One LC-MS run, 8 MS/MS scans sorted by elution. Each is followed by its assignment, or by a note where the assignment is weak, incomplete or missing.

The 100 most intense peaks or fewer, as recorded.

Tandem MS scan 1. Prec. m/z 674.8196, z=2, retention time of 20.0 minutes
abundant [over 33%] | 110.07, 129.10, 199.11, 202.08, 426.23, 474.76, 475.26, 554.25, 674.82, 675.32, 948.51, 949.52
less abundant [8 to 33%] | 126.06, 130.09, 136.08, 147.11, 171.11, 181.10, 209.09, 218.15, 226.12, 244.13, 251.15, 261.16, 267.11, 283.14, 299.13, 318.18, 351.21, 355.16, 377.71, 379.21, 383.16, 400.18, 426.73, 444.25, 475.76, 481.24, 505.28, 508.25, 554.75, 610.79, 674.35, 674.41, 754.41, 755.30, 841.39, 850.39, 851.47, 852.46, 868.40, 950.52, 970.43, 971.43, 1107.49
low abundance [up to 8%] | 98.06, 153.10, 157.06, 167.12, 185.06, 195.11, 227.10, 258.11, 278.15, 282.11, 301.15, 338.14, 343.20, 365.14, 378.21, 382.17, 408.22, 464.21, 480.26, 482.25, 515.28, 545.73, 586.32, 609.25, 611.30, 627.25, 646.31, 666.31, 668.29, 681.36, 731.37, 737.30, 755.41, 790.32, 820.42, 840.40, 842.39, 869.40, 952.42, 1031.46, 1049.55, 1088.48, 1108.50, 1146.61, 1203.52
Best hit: GALHEC[Carbamidomethyl]SIYGNK, 0.99
Monoisotopic mass: 1347.6241 Da
Marked peaks: H immonium (110.07); y1-H2O+ (129.10); y1-NH3+ (130.09); Y immonium (136.08); y1+ (147.11); y2-NH3+ (244.13); y2+ (261.16); y3-NH3+ (301.15); y3+ (318.18); a4+ (351.21); b4+ (379.21); y4-NH3+ (464.21); a5+ (480.26); y4+ (481.24); y4+ iso1 (482.25); b5+ (508.25); y9-NH3++ (545.73); y9++ (554.25); y9++ iso1 (554.75); y10++ (610.79); y11++ (646.31); p-NH3++ (666.31); b6+ (668.29); p++ (674.82); p++ iso1 (675.32); y6+ (681.36); b7-H2O+ (737.30); a8+ (840.40); y7+ (841.39); y7+ iso1 (842.39); b8-H2O+ (850.39); b8+ (868.40); b8+ iso1 (869.40); y8-H2O+ (952.42); y8+ (970.43); y8+ iso1 (971.43); b9+ (1031.46); b10+ (1088.48); y9+ (1107.49)
Looks chimeric with: SNPTPPPAAAPEAK, 2+, precursor 674.35. Ions: b2+ (202.08); y2+ (218.15); b3+ (299.13); b4+ (400.18); y4+ (444.25); y5+ (515.28); y6+ (586.32); y8+ (754.41); y10+ (948.51); y12+ (1146.61)

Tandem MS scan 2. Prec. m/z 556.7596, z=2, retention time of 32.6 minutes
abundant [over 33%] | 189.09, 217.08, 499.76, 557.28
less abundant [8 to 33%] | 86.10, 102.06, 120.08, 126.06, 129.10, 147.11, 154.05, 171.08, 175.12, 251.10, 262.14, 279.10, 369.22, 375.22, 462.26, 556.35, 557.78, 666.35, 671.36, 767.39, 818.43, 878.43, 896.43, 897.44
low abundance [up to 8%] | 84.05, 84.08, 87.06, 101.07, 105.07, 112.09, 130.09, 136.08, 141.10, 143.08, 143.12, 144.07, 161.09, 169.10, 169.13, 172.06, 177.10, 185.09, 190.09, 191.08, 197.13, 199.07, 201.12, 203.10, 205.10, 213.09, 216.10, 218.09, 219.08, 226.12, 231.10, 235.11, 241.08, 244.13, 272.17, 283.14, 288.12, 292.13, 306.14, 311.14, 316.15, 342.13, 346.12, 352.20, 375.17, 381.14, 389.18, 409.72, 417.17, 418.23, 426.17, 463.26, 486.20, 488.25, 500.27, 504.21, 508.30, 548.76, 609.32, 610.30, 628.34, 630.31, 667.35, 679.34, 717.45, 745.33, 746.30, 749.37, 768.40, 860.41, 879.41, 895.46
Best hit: SEETGFSLDK, 0.99
Monoisotopic mass: 1111.5033 Da
Marked peaks: E-H2O immonium (84.05); K-NH3 immonium (84.08); L/I immonium (86.10); E immonium (102.06); F immonium (120.08); y1-H2O+ (129.10); y1-NH3+ (130.09); y1+ (147.11); int. GF-CO (177.10); a2+ (189.09); a2+ iso1 (190.09); b2-H2O+ (199.07); int. SL (201.12); int. ET-CO (203.10); int. GF (205.10); int. ET-H2O (213.09); b2+ (217.08); b2+ iso1 (218.09); int. ET (231.10); int. FS (235.11); y2-H2O+ (244.13); y2+ (262.14); int. ETG (288.12); int. GFS (292.13); int. TGF (306.14); int. SLD (316.15); b3+ (346.12); y3+ (375.22); y4+ (462.26); y4+ iso1 (463.26); y5+ (609.32); y6+ (666.35); y6+ iso1 (667.35); y7+ (767.39); y7+ iso1 (768.40); y8-H2O+ (878.43); y8-NH3+ (879.41); y8+ (896.43); y8+ iso1 (897.44)

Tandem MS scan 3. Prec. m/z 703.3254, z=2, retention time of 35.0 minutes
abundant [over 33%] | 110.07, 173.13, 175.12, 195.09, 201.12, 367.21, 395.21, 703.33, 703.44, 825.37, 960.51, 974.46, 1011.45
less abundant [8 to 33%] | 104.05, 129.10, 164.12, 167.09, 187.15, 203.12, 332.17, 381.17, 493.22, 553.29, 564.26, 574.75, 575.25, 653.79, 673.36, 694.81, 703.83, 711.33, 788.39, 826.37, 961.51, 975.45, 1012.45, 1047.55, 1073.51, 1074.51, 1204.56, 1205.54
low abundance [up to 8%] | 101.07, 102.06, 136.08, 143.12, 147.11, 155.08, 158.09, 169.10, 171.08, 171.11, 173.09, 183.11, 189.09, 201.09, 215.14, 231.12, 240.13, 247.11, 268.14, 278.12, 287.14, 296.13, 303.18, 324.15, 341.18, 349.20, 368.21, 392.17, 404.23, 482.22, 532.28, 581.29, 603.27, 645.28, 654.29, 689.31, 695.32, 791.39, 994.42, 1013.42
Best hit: VTGHWNFATGC[Carbamidomethyl]R, 0.99
Monoisotopic mass: 1404.6357 Da
Marked peaks: H immonium (110.07); int. AT-H2O (155.08); y1-NH3+ (158.09); int. GH-CO (167.09); int. AT (173.09); a2+ (173.13); y1+ (175.12); b2-H2O+ (183.11); int. GH (195.09); b2+ (201.12); b3-H2O+ (240.13); int. HW (324.15); a4+ (367.21); a4+ iso1 (368.21); int. GHW (381.17); y3+ (392.17); b4+ (395.21); int. TGHW (482.22); y4+ (493.22); a5+ (553.29); y5+ (564.26); y9++ (574.75); y9++ iso1 (575.25); b5+ (581.29); y10++ (603.27); y11-NH3++ (645.28); y11++ (653.79); y11++ iso1 (654.29); p-NH3++ (694.81); b6+ (695.32); y6+ (711.33); y7+ (825.37); y7+ iso1 (826.37); y8-NH3+ (994.42); y8+ (1011.45); y8+ iso1 (1012.45); y10+ (1205.54)
Looks chimeric with: TVMVGEDAEQVAR, 2+, precursor 702.84. Ions: b3+ (332.17); y6+ (673.36); y7+ (788.39); y9+ (974.46)

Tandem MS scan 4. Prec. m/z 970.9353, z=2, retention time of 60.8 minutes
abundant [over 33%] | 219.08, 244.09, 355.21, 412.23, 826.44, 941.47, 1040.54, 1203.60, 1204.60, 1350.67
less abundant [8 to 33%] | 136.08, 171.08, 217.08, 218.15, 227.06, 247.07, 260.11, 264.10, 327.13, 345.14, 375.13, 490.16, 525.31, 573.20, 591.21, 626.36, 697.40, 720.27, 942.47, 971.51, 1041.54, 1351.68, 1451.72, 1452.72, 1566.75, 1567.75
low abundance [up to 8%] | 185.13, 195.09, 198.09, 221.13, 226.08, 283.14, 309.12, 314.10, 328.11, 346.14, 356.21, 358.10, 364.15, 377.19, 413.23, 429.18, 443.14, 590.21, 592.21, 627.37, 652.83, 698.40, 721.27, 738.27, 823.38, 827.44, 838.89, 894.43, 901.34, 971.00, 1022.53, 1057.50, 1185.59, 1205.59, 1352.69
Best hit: DMQDTFYVDEATLGHAK, 0.99
Monoisotopic mass: 1939.8622 Da
Marked peaks: Y immonium (136.08); int. GH (195.09); int. DT (217.08); y2+ (218.15); a2+ (219.08); int. QD (244.09); b2+ (247.07); int. MQ (260.11); int. QDT-H2O (327.13); int. QDT (345.14); int. DTF-H2O (346.14); y3+ (355.21); y3+ iso1 (356.21); b3-NH3+ (358.10); int. DTF (364.15); b3+ (375.13); y4+ (412.23); y4+ iso1 (413.23); b4+ (490.16); y5+ (525.31); b5-H2O+ (573.20); b5+ (591.21); b5+ iso1 (592.21); y6+ (626.36); y6+ iso1 (627.37); y7+ (697.40); y7+ iso1 (698.40); b6-H2O+ (720.27); b6-H2O+ iso1 (721.27); b6+ (738.27); y8+ (826.44); y8+ iso1 (827.44); y15-H2O++ (838.89); b7+ (901.34); y9+ (941.47); y9+ iso1 (942.47); y10-H2O+ (1022.53); y10+ (1040.54); y10+ iso1 (1041.54); y11-H2O+ (1185.59); y11+ (1203.60); y11+ iso1 (1204.60); y12+ (1350.67); y12+ iso1 (1351.68); y12+ iso2 (1352.69); y13+ (1451.72); y13+ iso1 (1452.72); y14+ (1566.75); y14+ iso1 (1567.75)

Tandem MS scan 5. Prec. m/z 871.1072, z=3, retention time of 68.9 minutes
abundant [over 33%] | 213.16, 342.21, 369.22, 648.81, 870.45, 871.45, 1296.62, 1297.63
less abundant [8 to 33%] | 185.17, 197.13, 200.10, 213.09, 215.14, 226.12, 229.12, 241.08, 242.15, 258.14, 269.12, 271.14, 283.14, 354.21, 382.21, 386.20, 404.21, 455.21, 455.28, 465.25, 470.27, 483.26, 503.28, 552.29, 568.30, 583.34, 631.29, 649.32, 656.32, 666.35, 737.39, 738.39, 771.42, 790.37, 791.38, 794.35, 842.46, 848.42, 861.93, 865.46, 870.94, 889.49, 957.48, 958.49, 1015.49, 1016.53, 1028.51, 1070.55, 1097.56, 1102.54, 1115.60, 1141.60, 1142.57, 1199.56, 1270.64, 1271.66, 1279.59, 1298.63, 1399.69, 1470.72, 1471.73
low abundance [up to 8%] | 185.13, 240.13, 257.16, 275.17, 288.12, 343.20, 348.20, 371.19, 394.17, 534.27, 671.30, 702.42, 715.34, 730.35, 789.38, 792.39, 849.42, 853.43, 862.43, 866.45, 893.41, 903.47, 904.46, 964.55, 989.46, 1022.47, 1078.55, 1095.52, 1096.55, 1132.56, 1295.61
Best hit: IVEIQPGAGVTSYPGNYQAYVEQK, 0.99
Monoisotopic mass: 2610.2966 Da
Marked peaks: a2+ (185.17); b2+ (213.16); int. PGA (226.12); y2-H2O+ (257.16); y2-NH3+ (258.14); int. PGN (269.12); y2+ (275.17); int. QPG (283.14); b3+ (342.21); int. EIQ (371.19); int. PGAGV (382.21); y3-H2O+ (386.20); y3+ (404.21); b4+ (455.28); int. PGAGVT (483.26); y4+ (503.28); b5+ (583.34); y11++ (648.81); y11++ iso1 (649.32); y5+ (666.35); y12++ (730.35); y6+ (737.39); y6+ iso1 (738.39); y7-NH3+ (848.42); y7-NH3+ iso1 (849.42); b10+ (964.55); y8+ (1028.51); y10+ (1199.56); y11-NH3+ (1279.59); y11+ (1296.62); y11+ iso1 (1297.63); y11+ iso2 (1298.63)
Looks chimeric with: AAQAEEALDAMGLTPPR, 2+, precursor 870.93. Ions: b3+ (271.14); y3+ (369.22); y4+ (470.27); b7+ (671.30); y7+ (771.42); y8+ (842.46); y9+ (957.48); y11+ (1141.60); y12+ (1270.64); y13+ (1399.69); y14+ (1470.72)

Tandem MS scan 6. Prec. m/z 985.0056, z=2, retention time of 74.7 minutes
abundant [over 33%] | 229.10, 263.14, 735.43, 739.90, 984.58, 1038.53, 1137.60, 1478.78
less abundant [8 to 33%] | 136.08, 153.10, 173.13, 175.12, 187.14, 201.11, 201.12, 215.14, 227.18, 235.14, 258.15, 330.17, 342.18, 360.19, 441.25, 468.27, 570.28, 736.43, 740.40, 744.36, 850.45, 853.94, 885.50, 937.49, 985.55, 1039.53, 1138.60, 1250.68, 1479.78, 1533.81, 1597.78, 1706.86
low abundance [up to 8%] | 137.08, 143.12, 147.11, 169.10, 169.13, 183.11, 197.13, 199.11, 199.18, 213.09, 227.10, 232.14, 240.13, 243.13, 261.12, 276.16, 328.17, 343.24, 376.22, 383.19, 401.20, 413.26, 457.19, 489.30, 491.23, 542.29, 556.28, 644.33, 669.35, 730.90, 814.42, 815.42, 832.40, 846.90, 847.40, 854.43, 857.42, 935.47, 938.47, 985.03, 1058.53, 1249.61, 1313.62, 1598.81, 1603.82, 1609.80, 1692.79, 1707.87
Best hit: VYPMPMLVTSDPAVHVGR, 0.99
Monoisotopic mass: 1967.9961 Da
Marked peaks: Y immonium (136.08); Y immonium iso1 (137.08); int. PA (169.10); int. VT-CO (173.13); y1+ (175.12); int. VT-H2O (183.11); int. PM-CO (201.11); int. VT (201.12); int. DP (213.09); int. PM (229.10); y2+ (232.14); a2+ (235.14); int. YP (261.12); b2+ (263.14); b3-H2O+ (342.18); b3+ (360.19); int. DPAV (383.19); int. PMLV (441.25); int. PMPM (457.19); y4+ (468.27); b4+ (491.23); b5-H2O+ (570.28); int. PMPMLV (669.35); y7+ (735.43); y7+ iso1 (736.43); y14++ (739.90); y14++ iso1 (740.40); b7+ (832.40); y8+ (850.45); y16++ (853.94); y17++ (935.47); y9+ (937.49); y10+ (1038.53); y10+ iso1 (1039.53); y11+ (1137.60); y11+ iso1 (1138.60); y12+ (1250.68); b12-H2O+ (1313.62); y14+ (1478.78); y14+ iso1 (1479.78)

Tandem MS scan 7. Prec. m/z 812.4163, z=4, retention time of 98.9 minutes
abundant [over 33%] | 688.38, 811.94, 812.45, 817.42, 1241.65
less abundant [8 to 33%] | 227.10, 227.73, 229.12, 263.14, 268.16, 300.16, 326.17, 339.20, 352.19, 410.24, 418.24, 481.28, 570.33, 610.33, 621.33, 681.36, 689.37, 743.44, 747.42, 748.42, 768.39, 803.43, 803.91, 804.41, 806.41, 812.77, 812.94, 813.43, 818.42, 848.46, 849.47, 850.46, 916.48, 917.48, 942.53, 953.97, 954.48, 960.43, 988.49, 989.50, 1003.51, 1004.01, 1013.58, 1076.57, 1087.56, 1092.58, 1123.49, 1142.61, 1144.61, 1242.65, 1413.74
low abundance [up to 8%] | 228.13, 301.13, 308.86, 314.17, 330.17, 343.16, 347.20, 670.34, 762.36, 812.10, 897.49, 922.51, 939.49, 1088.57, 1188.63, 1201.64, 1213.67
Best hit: AKYPHPWLVWEAGAWNVPEVVEGNVAATR, 0.90
Monoisotopic mass: 3245.6411 Da
Marked peaks: int. VPE (326.17); y3+ (347.20); y4+ (418.24); y12++ (621.33); y7+ (688.38); b13++ (768.39); b14++ (803.91); b14++ iso1 (804.41); y8+ (817.42); y8+ iso1 (818.42); y9+ (916.48); y9+ iso1 (917.48); b16++ (953.97); b17++ (1003.51); b17++ iso1 (1004.01); y11+ (1144.61); y12+ (1241.65); y12+ iso1 (1242.65)

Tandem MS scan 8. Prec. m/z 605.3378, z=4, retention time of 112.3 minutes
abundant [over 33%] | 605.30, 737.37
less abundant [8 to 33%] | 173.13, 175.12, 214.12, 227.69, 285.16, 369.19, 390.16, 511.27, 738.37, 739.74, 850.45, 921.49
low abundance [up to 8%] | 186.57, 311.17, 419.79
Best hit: LSQVFLNLVVNAAQAIPEGAAHR, 0.60
Marked peaks: a2+ (173.13); y1+ (175.12); int. VN (214.12); int. VNA (285.16); b3-H2O+ (311.17); y7++ (369.19); y5+ (511.27); y7+ (737.37); y7+ iso1 (738.37); y8+ (850.45); y9+ (921.49)

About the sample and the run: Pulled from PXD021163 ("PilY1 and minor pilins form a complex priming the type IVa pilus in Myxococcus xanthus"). Sample origin: Myxococcus xanthus DK 1622. Conditions of this sample: strain: DK1622 derivative. Proteins were subjected to digestion with trypsin. The instrument in this experiment was Q Exactive.